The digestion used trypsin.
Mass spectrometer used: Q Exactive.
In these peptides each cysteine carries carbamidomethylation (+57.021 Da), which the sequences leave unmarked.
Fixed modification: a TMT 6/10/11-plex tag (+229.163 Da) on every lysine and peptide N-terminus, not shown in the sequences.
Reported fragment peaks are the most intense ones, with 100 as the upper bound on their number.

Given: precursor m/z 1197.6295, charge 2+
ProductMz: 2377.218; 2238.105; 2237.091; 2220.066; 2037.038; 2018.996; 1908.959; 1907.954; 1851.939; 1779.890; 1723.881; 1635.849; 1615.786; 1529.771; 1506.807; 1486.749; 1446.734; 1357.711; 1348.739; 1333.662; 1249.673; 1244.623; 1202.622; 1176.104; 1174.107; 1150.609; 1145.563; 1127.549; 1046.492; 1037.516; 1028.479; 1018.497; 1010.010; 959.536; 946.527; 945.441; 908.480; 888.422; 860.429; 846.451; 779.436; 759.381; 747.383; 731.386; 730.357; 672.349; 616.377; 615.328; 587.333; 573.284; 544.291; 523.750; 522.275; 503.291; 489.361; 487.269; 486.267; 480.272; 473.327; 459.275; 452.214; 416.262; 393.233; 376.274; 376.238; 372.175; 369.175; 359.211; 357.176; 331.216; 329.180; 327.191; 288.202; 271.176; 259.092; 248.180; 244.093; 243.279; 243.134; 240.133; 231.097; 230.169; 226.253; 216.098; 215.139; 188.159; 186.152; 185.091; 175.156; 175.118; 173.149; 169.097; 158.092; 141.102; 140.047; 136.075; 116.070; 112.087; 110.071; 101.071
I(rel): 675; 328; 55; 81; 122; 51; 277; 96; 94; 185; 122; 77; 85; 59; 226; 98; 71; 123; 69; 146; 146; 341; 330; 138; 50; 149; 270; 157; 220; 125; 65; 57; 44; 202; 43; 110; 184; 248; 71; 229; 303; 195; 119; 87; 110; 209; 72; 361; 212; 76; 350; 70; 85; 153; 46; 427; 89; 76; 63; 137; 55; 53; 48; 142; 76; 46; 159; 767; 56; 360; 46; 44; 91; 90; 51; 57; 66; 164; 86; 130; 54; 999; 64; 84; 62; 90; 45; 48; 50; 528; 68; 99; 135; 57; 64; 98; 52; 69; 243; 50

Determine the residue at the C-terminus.
R (arginine).

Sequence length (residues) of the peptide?
The peptide has 20 residues.

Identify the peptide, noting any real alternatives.
  EQGAGSEGTVVLEEYLSQLR, probability 90%

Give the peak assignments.
230.169 (tag ion) | 359.211 (b1) | 175.118 (y1) | 487.269 (b2) | 615.328 (b4) | 331.216 (a1) | 544.291 (b3) | 1244.623 (b11) | 779.436 (y6) | 1145.563 (b10) | 888.422 (b7) | 1506.807 (y13) | 1046.492 (b9) | 587.333 (a4) | 672.349 (b5) | 759.381 (b6) | 1779.890 (y16) | 908.480 (y7) | 1127.549 (b10-H2O) | 503.291 (y4) | 1150.609 (y9) | 1249.673 (y10) | 459.275 (a2) | 158.092 (y1-NH3) | 1037.516 (y8) | 1357.711 (b12) | 945.441 (b8) | 136.075 (Y immonium) | 1486.749 (b13) | 1907.954 (y18) | 288.202 (y2) | 271.176 (y2-NH3) | 486.267 (y4-NH3) | 731.386 (a6) | 243.134 (internal-LE) | 1615.786 (b14) | 216.098 (internal-SQ) | 1635.849 (y14) | 616.377 (y5) | 860.429 (a7) | 112.087 (R-NH3 immonium) | 1348.739 (y11) | 1028.479 (b9-H2O) | 215.139 (internal-LE-CO) | 1018.497 (a9) | 231.097 (internal-EE-CO) | 416.262 (y3) | 2018.996 (y19-NH3) | 259.092 (internal-EE) | 101.071 (Q immonium) | 329.180 (internal-LSQ) | 372.175 (internal-LEE) | 1010.010 (y19-NH3++)

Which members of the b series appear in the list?
b1, b2, b3, b4, b5, b6, b7, b8, b9, b10, b11, b12, b13 and b14.

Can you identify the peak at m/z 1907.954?
m/z 1907.954: y18, the last 18 residues (GAGSEGTVVLEEYLSQLR), charge 1+.